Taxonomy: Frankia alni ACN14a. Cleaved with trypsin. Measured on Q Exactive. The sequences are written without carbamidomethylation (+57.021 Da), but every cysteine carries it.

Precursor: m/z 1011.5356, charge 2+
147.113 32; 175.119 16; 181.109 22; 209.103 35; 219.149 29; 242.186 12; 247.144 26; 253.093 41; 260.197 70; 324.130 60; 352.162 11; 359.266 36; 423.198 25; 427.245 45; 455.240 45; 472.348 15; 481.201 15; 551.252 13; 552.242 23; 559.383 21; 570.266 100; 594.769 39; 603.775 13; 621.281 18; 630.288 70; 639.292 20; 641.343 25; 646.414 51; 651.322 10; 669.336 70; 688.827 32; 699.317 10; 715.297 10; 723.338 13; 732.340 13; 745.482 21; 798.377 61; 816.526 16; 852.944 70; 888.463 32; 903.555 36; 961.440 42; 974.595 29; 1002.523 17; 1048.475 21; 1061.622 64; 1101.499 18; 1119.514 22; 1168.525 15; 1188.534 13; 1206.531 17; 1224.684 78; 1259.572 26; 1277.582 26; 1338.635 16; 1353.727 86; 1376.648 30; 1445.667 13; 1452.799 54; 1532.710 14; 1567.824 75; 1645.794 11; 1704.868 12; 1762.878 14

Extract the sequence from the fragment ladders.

Precursor neutral mass is 2021.057 Da (m/z 1011.5356, charge state 2+).

From a start of water plus a proton (19.018), the y ions read from the C-terminal end:
y1 147.113: +128.095 = K
y2 260.197: +113.084 = L/I
y3 359.266: +99.069 = V
y4 472.348: +113.082 = L/I
y5 559.383: +87.035 = S
y6 646.414: +87.031 = S
y7 745.482: +99.068 = V
y8 816.526: +71.044 = A
y9 903.555: +87.029 = S
y10 974.595: +71.040 = A
y11 1061.622: +87.027 = S
y12 1224.684: +163.062 = Y
y13 1353.727: +129.043 = E
y14 1452.799: +99.072 = V
y15 1567.824: +115.025 = D
y16 1704.868: +137.044 = H
Step from the last y ion to MH+: 317.20 = an unread stretch

b ions in order from the N-terminus, measured from a proton (1.007):
b2 247.144: +246.137 = a gap consistent with F + V
b4 455.240: +208.096 = a gap consistent with A + H
b5 570.266: +115.026 = D
b6 669.336: +99.070 = V
b7 798.377: +129.041 = E
b8 961.440: +163.063 = Y
b9 1048.475: +87.035 = S
b10 1119.514: +71.039 = A
b12 1277.582: +158.068 = a gap consistent with A + S, or G + T
b13 1376.648: +99.066 = V
b? 1762.878: +386.230 = an unread stretch
Subtracting water and the last b ion from MH+: 241.18 = a gap consistent with K + L/I

b 247.144 plus y 1704.868 differs from the neutral mass plus two protons by 71.06 = A

Combined: (246.137 Da)AHDVEYSASAVSSLVLK. These steps give only the mass of each gap. L stands for leucine or isoleucine, which have the same mass.

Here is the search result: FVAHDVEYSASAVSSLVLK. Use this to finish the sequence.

FV weighs 246.137, for the gap of 246.137.
The peptide's calculated mass is 2021.047 Da.

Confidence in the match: firm
Peak annotations:
b5: 570.266
y13: 1353.727
y12: 1224.684
y15: 1567.824
b6: 669.336
y16++: 852.944
b12-H2O++: 630.288
y2: 260.197
y11: 1061.622
b7: 798.377
internal-AHD: 324.130
y14: 1452.799
y6: 646.414
b4: 455.240
a4: 427.245
b8: 961.440
internal-HD: 253.093
b11-H2O++: 594.769
y9: 903.555
y3: 359.266
internal-AH: 209.103
y1: 147.113
b13++: 688.827
y17++: 888.463
b13: 1376.648
a2: 219.149
y10: 974.595
b12-H2O: 1259.572
b2: 247.144
b12: 1277.582
a6: 641.343
internal-VAHD: 423.198
internal-AH-CO: 181.109
b10: 1119.514
b9: 1048.475
y7: 745.482
y5: 559.383
b12++: 639.292
b10-H2O: 1101.499
precursor-H2O++: 1002.523
y8: 816.526
y4: 472.348
internal-HDVE: 481.201
b17: 1762.878
b15-H2O: 1532.710
b10-H2O++: 551.252
b11++: 603.775
b11-H2O: 1188.534
b14-H2O++: 723.338
b14++: 732.340
b14-H2O: 1445.667
y16: 1704.868
y2-H2O: 242.186
internal-HDV: 352.162
b16-H2O: 1645.794
b6-H2O: 651.322